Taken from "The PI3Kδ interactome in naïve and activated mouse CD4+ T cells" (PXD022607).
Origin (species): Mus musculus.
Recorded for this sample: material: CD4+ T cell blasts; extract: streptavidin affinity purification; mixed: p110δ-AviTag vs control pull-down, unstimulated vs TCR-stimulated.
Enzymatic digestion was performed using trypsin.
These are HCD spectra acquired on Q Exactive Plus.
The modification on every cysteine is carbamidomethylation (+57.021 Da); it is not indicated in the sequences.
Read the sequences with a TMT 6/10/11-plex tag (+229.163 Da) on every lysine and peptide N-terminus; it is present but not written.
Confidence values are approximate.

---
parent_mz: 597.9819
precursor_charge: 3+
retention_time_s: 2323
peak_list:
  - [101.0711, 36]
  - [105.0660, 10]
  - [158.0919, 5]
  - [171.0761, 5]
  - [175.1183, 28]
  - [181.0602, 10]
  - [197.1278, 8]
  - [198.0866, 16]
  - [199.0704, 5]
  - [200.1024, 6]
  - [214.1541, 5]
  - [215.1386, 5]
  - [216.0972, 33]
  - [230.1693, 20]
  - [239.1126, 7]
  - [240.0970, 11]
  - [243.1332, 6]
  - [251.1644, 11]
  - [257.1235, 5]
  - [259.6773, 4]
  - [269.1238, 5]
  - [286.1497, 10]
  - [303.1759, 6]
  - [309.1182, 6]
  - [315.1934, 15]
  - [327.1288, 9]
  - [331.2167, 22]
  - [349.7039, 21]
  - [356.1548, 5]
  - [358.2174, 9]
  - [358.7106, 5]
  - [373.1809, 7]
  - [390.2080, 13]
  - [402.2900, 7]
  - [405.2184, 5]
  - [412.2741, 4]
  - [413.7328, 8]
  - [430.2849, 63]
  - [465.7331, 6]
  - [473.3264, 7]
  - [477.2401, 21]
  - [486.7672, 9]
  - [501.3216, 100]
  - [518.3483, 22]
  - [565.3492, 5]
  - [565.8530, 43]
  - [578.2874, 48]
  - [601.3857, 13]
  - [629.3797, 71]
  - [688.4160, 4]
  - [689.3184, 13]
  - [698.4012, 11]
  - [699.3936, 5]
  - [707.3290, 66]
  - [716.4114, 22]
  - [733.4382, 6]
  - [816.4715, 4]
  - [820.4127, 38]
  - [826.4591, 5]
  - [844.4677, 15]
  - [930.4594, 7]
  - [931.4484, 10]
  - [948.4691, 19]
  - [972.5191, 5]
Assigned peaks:
y1	175.1183
y2	303.1759
y3	390.2080
y4	477.2401
y5	578.2874
y6	707.3290
y7	820.4127
y8	948.4691
b1	331.2167
b2	430.2849
b3	501.3216
b4	629.3797
b5	716.4114
b6	844.4677
b7	972.5191
y1-NH3	158.0919
y2-NH3	286.1497
y3-NH3	373.1809
y6-H2O	689.3184
y8-H2O	930.4594
y8-NH3	931.4484
y8-H2O(2+)	465.7331
b2-H2O	412.2741
b5-H2O	698.4012
b6-H2O	826.4591
a2	402.2900
a3	473.3264
a4	601.3857
a5	688.4160
a6	816.4715
internal QS-H2O	198.0866
internal AQ	200.1024
internal LE-CO	215.1386
internal QS	216.0972
internal LE	243.1332
internal QQ	257.1235
imm Q	101.0711
cleaved tag	230.1693
First choice: TVAQSQQLETSSQR (99%)
Elemental formula: C70[13C]4H127N22[15N]O28
Calculated monoisotopic mass: 1790.9325 Da
Error: -4.8 ppm
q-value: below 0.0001
Protein: Replication factor C subunit 3 (Rfc3, Q8R323)
Residues: 114-127
Observed mass: 1790.924 Da
Order not shown by the fragments: none